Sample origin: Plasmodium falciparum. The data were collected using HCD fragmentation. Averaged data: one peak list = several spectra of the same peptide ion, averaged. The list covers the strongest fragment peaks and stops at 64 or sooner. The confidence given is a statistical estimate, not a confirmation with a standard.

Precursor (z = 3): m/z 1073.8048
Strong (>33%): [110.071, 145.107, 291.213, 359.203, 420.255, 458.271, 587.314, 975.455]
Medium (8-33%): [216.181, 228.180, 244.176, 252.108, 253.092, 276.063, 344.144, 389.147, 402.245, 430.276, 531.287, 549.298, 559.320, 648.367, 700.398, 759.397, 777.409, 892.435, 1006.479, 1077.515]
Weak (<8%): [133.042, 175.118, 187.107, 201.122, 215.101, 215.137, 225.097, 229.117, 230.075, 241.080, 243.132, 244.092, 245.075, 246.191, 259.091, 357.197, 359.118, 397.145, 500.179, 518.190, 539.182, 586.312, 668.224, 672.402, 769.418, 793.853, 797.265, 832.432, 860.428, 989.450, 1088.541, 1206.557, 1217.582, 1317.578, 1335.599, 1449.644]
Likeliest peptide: [iTRAQ4plex]-VDVELC[Carbamidomethyl]DIEEGDDHNEEANDEVEEK[iTRAQ4plex], high
Molecular formula: C125[13C]6H203N33[15N]2O57S
Calculated mass: 3218.3925 Da
Explained intensity: 95%
Backbone bonds with an ion: 21 of 24
Peak labels: 110.071 is imm(H), 133.042 is imm(C(cam)), 145.107 is intact tag, 187.107 is int(DV-CO), 201.122 is int(VE-CO), 215.101 is int(DV), 215.137 is int(EL-CO), 216.181 is a1, 225.097 is int(DH-CO), 229.117 is int(VE), 230.075 is int(ND), 241.080 is int(EE-H2O), 243.132 is int(EL), 244.092 is int(NE), 244.176 is b1, 245.075 is int(DE), 252.108 is int(HN), 253.092 is int(DH), 259.091 is int(EE), 276.063 is int(C[Carbamidomethyl]D), 291.213 is y1, 344.144 is int(DVE), 359.118 is int(NDE), 359.203 is b2, 389.147 is int(LC[Carbamidomethyl]D), 402.245 is y2-H2O, 420.255 is y2, 430.276 is a3, 458.271 is b3, 518.190 is int(ELC[Carbamidomethyl]D), 531.287 is y3-H2O, 549.298 is y3, 559.320 is a4, 587.314 is b4, 648.367 is y4, 672.402 is a5, 700.398 is b5, 759.397 is y5-H2O, 777.409 is y5, 793.853 is y12++, 832.432 is a6, 860.428 is b6, 892.435 is y6, 975.455 is b7, 989.450 is y7-NH3, 1006.479 is y7, 1077.515 is y8, 1088.541 is b8, 1206.557 is y9, 1217.582 is b9, 1317.578 is y10-H2O, 1335.599 is y10, 1449.644 is y11